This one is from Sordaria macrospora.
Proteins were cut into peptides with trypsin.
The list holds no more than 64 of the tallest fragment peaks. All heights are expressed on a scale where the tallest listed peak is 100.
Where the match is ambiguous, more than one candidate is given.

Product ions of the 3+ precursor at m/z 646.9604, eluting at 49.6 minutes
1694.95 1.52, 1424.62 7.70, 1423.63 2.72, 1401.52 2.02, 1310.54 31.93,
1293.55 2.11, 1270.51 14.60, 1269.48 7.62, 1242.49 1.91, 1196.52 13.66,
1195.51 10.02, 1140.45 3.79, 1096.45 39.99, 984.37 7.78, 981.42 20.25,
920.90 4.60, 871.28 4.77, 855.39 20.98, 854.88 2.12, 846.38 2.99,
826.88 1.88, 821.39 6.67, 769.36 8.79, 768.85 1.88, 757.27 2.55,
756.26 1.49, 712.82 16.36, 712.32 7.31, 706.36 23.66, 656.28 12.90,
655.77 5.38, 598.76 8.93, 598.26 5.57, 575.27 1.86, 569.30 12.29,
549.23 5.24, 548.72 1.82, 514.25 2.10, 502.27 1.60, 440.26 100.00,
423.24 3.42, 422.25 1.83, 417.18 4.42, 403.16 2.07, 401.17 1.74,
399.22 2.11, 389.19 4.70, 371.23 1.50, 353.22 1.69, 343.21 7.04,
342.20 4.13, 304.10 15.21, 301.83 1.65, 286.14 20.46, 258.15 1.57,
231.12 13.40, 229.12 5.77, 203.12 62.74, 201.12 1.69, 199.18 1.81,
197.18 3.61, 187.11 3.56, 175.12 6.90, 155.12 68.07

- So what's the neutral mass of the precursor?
  1937.859 Da, where the mass equals 3 times (m/z − 1.00728).

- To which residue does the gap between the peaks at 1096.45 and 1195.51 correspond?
  Subtraction gives 99.06, which matches the residue mass of valine (V) (99.07).

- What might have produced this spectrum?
  VMGDLLDVDC[+57.0215]DHEPPAR
Match probability: 0.99
Competing matches: none close

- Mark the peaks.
  y4 (440.26) | a2 (203.12) | y9 (1096.45) | y11 (1310.54) | y6 (706.36) | int(GDL) (286.14) | y8 (981.42) | int(MGD) (304.10) | y10 isotope (1196.52) | b2 (231.12) | y5 (569.30) | y10 (1195.51) | y12^2+ (712.32) | y3 (343.21) | y1 (175.12) | y7 (821.39) | int(DL) (229.12) | y10^2+ (598.26) | y11^2+ (655.77) | int(MGDL) (417.18) | int(DLL) (342.20) | y4-NH3 (423.24) | y15-NH3^2+ (846.38) | y12 (1423.63) | y15^2+ (854.88) | int(GDLL) (399.22) | b4 (403.16) | y13^2+ (768.85) | y4-H2O (422.25) | y9^2+ (548.72) | int(DL-CO) (201.12)

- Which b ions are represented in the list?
  b2 and b4.